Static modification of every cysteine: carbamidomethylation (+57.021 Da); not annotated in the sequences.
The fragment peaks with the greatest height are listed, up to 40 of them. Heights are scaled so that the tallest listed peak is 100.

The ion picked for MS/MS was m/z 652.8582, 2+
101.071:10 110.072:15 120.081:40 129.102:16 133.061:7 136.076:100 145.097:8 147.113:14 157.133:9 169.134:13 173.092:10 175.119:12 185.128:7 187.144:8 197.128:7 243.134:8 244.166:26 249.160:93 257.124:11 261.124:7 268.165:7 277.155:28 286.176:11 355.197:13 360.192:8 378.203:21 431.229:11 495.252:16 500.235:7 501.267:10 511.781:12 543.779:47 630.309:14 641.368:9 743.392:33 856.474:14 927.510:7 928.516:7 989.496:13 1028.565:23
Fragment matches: 147.113 -> y1, 244.166 -> y2, 501.267 -> y4, 630.309 -> y5, 743.392 -> y6, 856.474 -> y7, 927.510 -> y8, 1028.565 -> y9, 277.155 -> b2, 378.203 -> b3, 129.102 -> y1-H2O, 355.197 -> y3-NH3, 360.192 -> b3-H2O, 431.229 -> b4-H2O, 249.160 -> a2, 145.097 -> internal-TA-CO, 157.133 -> internal-AI-CO, 173.092 -> internal-TA, 185.128 -> internal-AI, 243.134 -> internal-IE, 268.165 -> internal-ITA-H2O, 286.176 -> internal-ITA, 500.235 -> internal-IEEQ, 101.071 -> Q immonium, 136.076 -> Y immonium, 928.516 -> y8 isotope
Rank 1: YITAIIEEQPK
Probability correct: 0.99
Modified residues: none | Formula: C60H97N13O19 | Theoretical neutral mass: 1303.7024 Da | Matched intensity: 70% | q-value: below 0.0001 | From protein: Protein farnesyltransferase/geranylgeranyltransferase type-1 subunit alpha (fnta, A0A8C4GJV0) | Organism: Dicentrarchus labrax | Observed mass: 1303.702 Da

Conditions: The biological source of the sample is Dicentrarchus labrax. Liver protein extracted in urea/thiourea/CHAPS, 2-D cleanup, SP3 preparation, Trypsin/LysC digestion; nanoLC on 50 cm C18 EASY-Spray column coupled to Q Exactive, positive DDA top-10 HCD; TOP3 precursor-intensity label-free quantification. Sample details: material: liver; time: 85 days of feeding. Digestion was done with trypsin. Mass spectrometer: Q Exactive.